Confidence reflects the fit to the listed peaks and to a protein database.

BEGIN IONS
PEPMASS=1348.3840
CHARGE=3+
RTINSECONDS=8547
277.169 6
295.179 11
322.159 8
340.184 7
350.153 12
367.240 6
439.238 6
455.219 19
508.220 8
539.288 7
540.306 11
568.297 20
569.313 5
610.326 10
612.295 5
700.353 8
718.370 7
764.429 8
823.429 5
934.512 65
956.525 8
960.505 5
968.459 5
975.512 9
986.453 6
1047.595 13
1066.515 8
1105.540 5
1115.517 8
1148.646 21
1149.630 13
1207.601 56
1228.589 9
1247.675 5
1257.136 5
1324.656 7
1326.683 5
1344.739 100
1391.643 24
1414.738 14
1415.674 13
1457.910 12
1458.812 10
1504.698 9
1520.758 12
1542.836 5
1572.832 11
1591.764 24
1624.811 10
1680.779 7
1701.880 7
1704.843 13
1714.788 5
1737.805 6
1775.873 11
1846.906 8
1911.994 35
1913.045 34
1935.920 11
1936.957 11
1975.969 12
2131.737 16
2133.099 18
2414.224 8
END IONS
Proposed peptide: YWGTPIPIVHC[+57.0215]PVC[+57.0215]GPTPVPLEDLPVTLPNIASFTGK (secure)
Formula: C188H288N44O51S2; Monoisotopic mass: 4042.0737 Da; From protein: Leucine--tRNA ligase, mitochondrial (LARS2, Q15031); Protein positions: 454-490; Taxon: Homo sapiens; Observed mass: 4042.130 Da; Order not fixed by the main ion series: Y1-W2, G3-T4, P5-I6, P7-C11, P12-V13, P16-T17, P18-V19, P20-L21, D23-L24, P29-I31, S33-K37
Marked peaks: y13 1344.739, y9 934.512, b35-NH3++ 1911.994, y11 1148.646, int PLEDL 568.297, y10 1047.595, b2 350.153, b13 1520.758, b17 1935.920, y15 1572.832, y6 610.326, a2 322.159, b4 508.220, y18++ 956.525, b19++ 1066.515, b6-H2O 700.353, int PLE 340.184, y16 1701.880, b6 718.370, y5 539.288, b11 1324.656, b14 1680.779, b15 1737.805, y12 1247.675, b17++ 968.459

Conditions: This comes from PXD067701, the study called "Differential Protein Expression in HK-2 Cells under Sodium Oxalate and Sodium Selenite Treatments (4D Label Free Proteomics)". Sample source (organism): Homo sapiens. Conditions of this sample: strain: HK-2; material: cells. Protease for the digest: trypsin. Mass spectrometer Q Exactive, fragmentation HCD.